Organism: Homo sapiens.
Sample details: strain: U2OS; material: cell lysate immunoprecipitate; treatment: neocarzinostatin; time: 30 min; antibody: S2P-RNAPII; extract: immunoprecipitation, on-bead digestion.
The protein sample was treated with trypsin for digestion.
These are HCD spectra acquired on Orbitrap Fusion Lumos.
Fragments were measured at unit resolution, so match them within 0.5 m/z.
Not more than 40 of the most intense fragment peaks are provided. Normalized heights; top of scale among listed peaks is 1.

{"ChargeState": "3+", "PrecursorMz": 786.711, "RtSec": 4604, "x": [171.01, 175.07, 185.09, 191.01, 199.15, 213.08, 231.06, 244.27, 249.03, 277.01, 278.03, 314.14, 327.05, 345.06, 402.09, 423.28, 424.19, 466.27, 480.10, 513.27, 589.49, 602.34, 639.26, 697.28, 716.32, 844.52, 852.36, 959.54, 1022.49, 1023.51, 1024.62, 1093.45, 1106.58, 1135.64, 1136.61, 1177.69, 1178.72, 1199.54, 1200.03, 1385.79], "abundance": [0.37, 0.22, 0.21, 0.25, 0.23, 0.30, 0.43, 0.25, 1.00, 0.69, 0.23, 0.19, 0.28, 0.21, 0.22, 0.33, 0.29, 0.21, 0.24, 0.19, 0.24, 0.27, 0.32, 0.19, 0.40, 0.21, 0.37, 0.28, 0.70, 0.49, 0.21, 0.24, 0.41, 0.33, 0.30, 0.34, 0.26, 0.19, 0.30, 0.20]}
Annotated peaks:
- 175.07: y1+ +R
- 402.09: y3+ +NI
- 602.34: y5+ +SI
- 844.52: y7+ +KN
- 959.54: y8+ +D
- 1106.58: y9+ +F
- 1177.69: y10+ +A
- 589.49: y10++
- 277.01: b2+ +EF
- 249.03: a2+
- 716.32: b5+ or y6+
- 1178.72: y10+ iso1
Top candidate: EFFEYFGNFAFDKNSINIR
Confidence in the match: 0.99
Matched intensity: 36%
Bond coverage: 8 of 18
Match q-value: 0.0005
Protein's organism: Homo sapiens
Order taken from the database: E1-F2, F3-F9, K13-N14, S15-I16, N17-I18